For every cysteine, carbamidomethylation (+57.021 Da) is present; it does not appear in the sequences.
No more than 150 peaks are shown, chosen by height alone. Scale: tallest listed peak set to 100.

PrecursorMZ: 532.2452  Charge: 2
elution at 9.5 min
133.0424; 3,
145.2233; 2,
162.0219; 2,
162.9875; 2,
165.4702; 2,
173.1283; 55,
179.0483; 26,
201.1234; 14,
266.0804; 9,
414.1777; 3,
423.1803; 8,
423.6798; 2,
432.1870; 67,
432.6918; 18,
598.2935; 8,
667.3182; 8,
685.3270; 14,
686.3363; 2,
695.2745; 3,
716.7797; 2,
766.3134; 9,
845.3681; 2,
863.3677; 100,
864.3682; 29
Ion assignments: 179.0483 is y1 +C, 266.0804 is y2 +S, 695.2745 is y6, 766.3134 is y7 +A, 863.3677 is y8 +P, 432.1870 is y8++, 201.1234 is b2 +TV, 423.1803 is y8-H2O++, 173.1283 is a2, 598.2935 is PARDGT internal, 133.0424 is C(cam) immonium, 423.6798 is y8-H2O++ isotope, 432.6918 is y8++ isotope, 864.3682 is y8 isotope
Candidate sequences:
  TVPARDGTSC | 0.99
Mods: only the fixed ones
Calculated monoisotopic mass: 1062.4764 Da
Error: -0.5 ppm
Intensity explained: 90%
From protein: ADAMTS-like protein 2 (Adamtsl2, Q7TSK7)
Organism: Mus musculus
Measured neutral mass: 1062.476 Da
Cleavage: one end was not made by the enzyme

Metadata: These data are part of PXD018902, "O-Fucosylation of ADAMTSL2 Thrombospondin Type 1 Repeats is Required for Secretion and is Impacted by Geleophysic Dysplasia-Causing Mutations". Species: Mus musculus. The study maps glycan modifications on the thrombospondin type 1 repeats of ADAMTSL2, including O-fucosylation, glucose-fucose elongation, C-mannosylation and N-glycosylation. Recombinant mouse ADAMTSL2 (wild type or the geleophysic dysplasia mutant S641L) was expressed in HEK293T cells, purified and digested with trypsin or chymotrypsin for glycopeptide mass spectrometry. Experimental condition: strain: HEK293T (expression host); material: purified recombinant ADAMTSL2-Myc-6xHis protein. The peptides result from digestion with chymotrypsin. Note that the data were acquired on Q Exactive with HCD fragmentation.